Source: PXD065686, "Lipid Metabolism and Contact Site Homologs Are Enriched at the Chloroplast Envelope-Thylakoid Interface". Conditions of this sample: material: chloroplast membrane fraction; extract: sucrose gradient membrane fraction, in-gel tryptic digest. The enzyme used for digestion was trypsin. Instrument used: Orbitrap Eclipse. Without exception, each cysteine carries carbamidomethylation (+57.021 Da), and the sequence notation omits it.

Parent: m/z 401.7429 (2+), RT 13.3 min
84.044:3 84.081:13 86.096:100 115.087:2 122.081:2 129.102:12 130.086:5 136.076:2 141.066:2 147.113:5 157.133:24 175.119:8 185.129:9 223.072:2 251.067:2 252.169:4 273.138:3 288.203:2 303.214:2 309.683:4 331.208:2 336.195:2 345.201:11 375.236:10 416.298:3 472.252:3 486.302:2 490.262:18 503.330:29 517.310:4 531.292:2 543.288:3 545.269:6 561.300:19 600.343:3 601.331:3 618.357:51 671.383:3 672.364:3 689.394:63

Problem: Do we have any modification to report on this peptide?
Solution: None to report.

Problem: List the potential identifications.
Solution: IADSLRK (0.99)

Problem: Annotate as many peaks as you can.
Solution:
| m/z | ion |
|---|---|
| 147.11 | y1 |
| 303.21 | y2 |
| 416.30 | y3 |
| 503.33 | y4 |
| 252.17 | y4^2+ |
| 618.36 | y5 |
| 309.68 | y5^2+ |
| 689.39 | y6 |
| 345.20 | y6^2+ |
| 185.13 | b2 |
| 129.10 | y1-H2O |
| 130.09 | y1-NH3 |
| 486.30 | y4-NH3 |
| 600.34 | y5-H2O |
| 601.33 | y5-NH3 |
| 671.38 | y6-H2O |
| 672.36 | y6-NH3 |
| 336.20 | y6-H2O^2+ |
| 157.13 | a2 |
| 472.25 | internal-DSLR |
| 84.08 | K-NH3 immonium |
| 86.10 | L/I immonium |

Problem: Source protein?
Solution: Small multi-drug export (KIW84_023451, A0A9D4YIX2, Pisum sativum), residues 129 to 135.

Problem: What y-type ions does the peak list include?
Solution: y1, y2, y3, y4, y5 and y6.

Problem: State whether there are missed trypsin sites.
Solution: missed=1; after R6.